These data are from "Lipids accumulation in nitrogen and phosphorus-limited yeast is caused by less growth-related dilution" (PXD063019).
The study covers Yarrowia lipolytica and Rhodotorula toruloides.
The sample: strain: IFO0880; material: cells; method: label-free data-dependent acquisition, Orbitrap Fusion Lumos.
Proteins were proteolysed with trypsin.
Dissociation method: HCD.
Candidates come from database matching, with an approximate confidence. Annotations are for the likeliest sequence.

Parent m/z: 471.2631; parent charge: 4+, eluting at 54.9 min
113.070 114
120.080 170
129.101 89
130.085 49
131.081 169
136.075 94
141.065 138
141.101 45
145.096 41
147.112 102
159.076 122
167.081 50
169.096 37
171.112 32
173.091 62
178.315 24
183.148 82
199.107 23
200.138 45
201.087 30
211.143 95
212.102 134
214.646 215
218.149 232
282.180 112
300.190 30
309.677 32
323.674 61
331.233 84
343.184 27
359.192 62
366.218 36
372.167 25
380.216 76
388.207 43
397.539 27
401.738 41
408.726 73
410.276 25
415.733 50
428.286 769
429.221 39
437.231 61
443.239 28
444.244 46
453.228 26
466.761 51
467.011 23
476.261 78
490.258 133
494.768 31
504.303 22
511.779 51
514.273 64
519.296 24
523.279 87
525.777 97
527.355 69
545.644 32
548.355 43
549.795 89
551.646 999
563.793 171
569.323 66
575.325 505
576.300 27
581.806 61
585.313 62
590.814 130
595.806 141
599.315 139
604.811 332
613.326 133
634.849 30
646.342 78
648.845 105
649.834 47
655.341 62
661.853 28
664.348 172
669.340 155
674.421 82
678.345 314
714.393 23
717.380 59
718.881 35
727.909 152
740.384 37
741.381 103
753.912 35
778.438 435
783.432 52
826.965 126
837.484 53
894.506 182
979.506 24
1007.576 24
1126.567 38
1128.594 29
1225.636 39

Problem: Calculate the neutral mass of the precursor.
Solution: 1881.023 Da, where the mass equals 4 times (m/z − 1.00728).

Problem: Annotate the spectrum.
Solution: 120.080: imm(F); 129.101: y1-H2O; 130.085: y1-NH3; 131.081: a2; 136.075: imm(Y); 141.065: b2-H2O; 141.101: int AP-CO; 145.096: int TA-CO; 147.112: y1; 159.076: b2; 169.096: int AP; 171.112: int LG; 173.091: int TA; 183.148: int PL-CO; 199.107: int PT; 200.138: y2-H2O; 211.143: int PL; 212.102: b3-H2O; 214.646: y4^2; 218.149: y2; 282.180: int PLA; 331.233: y3; 410.276: y4-H2O; 428.286: y4; 429.221: b9-H2O^2; 466.761: parent-H2O^4; 467.011: parent-H2O^4 isotope; 494.768: b10^2; 504.303: y9^2; 514.273: b11-H2O^2; 519.296: y14^3; 523.279: b11^2; 527.355: y5; 551.646: y15^3; 575.325: y16^3; 595.806: b12-H2O^2; 604.811: b12^2; 646.342: int PTGRPH; 669.340: b13-H2O^2; 674.421: y6; 678.345: b13^2; 727.909: y13^2; 778.438: y14^2; 826.965: y15^2; 837.484: y7; 894.506: y8

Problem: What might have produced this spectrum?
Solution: GTAPTGRPHLGYFVPLAK
Reliability: confident
Runners-up: none close

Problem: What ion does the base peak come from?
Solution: Assignment for m/z 551.646: y15^3, i.e. the last 15 residues (PTGRPHLGYFVPLAK), charge 3+.

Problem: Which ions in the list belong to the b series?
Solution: b2, b10, b11, b12 and b13.

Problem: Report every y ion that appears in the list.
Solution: y1, y2, y3, y4, y5, y6, y7, y8, y9, y13, y14, y15 and y16.

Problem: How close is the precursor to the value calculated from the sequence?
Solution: The m/z calculates to 471.2638, so the error is -1.5 ppm.